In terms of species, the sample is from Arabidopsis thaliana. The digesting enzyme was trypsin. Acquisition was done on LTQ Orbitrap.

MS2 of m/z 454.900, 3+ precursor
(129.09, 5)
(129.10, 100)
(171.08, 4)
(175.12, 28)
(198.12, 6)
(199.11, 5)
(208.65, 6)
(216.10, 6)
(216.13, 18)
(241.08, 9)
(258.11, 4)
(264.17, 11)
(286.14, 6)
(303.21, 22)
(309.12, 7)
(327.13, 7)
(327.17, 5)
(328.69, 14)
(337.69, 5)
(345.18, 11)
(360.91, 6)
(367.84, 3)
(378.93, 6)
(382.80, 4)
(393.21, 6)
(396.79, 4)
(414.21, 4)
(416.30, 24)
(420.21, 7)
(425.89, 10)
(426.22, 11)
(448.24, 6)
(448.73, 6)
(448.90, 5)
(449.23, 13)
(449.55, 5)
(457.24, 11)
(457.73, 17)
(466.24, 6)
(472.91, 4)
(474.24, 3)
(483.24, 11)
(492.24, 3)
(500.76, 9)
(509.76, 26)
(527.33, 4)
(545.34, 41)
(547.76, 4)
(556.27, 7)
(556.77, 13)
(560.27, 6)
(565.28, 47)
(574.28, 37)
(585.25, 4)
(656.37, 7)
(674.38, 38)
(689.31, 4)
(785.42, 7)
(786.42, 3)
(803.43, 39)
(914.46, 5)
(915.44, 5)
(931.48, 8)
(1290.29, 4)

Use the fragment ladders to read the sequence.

With m/z 454.900 and charge 3+, the precursor has a neutral mass of 1361.678 Da.

The y ladder begins at 19.018 (water plus a proton) and is read from the C-terminus:
y1 175.12: +156.10 = R
y2 303.21: +128.09 = K
y3 416.30: +113.09 = L/I
y4 545.34: +129.04 = E
y5 674.38: +129.04 = E
y6 803.43: +129.05 = E
y7 931.48: +128.05 = Q
MH+ exceeds the last y ion by 431.21, corresponding to a gap, not read here

The b series goes from the N-terminus, and its starting value is a proton (1.007):
b2 216.13: +215.12 = a gap that could be K + S
b3 345.18: +129.05 = E
b5 560.27: +215.09 = a gap that could be N + T, or Q + S
b6 689.31: +129.04 = E

The complement of y 931.48 lies 87.03 from b 345.18: S

So far the sequence reads [215.12 Da]ESQEEELKR, with masses in place of the unread parts. L is written for L/I.

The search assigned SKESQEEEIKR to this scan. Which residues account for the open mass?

215.12: SK, 215.127 by calculation
Total: 1361.679 Da calculated, 1361.678 Da from the precursor.

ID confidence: secure, 99%
Fragment matches: 175.12 is y1, 198.12 is b2-H2O, 199.11 is b2-NH3, 208.65 is y3^2, 216.10 is int SQ, 216.13 is b2, 258.11 is int QE, 264.17 is y4-H2O^2, 303.21 is y2, 327.17 is b3-H2O, 328.69 is y5-H2O^2, 337.69 is y5^2, 345.18 is b3, 393.21 is y6-H2O^2, 416.30 is y3, 425.89 is y10^3, 426.22 is y10^3 iso1, 448.90 is prec-H2O^3, 457.24 is y7-H2O^2, 457.73 is y7-NH3^2, 466.24 is y7^2, 500.76 is y8-H2O^2, 509.76 is y8^2, 527.33 is y4-H2O, 545.34 is y4, 560.27 is b5, 565.28 is y9-H2O^2, 574.28 is y9^2, 656.37 is y5-H2O, 674.38 is y5, 689.31 is b6, 803.43 is y6, 914.46 is y7-NH3, 931.48 is y7